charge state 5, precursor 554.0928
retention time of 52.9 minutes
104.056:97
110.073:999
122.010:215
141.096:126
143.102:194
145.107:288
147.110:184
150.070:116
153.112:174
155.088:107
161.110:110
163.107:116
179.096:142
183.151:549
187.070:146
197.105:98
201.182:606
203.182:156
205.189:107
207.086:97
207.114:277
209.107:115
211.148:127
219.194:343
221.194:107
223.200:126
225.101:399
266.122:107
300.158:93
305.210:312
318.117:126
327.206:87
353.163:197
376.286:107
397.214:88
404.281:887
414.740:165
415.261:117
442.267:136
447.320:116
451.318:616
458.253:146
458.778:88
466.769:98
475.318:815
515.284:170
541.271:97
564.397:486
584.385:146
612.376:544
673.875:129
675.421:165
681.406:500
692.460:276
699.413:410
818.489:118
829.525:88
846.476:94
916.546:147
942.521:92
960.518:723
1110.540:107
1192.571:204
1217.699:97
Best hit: [+304.2054]-VAHSFNC[+45.9877]TPIEGMLSHQLK[+304.2054]
Probability: 0.99
PTMs: an iTRAQ 8-plex tag on the N-terminus, methylthio (MMTS) blocking on C7 and an iTRAQ 8-plex tag on K19
Molecular formula: C107[13C]14H196N32[15N]2O33S3
Error: -0.0 ppm
Explained intensity: 56%
Order not fixed by the main ion series: C7-I10, G12-L14
Ions assigned: 110.073 imm(H); 187.070 EG internal; 266.122 HQ internal; 305.210 cleaved tag; 376.286 a1; 404.281 b1; 414.740 b5-H2O²⁺; 415.261 y4²⁺; 447.320 a2; 451.318 y1; 458.778 y5²⁺; 475.318 b2; 564.397 y2; 584.385 a3; 612.376 b3; 673.875 y9²⁺; 681.406 b4-H2O; 692.460 y3; 699.413 b4; 829.525 y4; 846.476 b5; 916.546 y5; 942.521 b6-H2O; 960.518 b6; 1192.571 b8-H2O; 1217.699 y8

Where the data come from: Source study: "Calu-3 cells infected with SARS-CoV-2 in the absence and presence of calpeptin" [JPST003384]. In terms of species, the sample is from Homo sapiens. The digest was prepared with trypsin. The data come from TripleTOF 5600.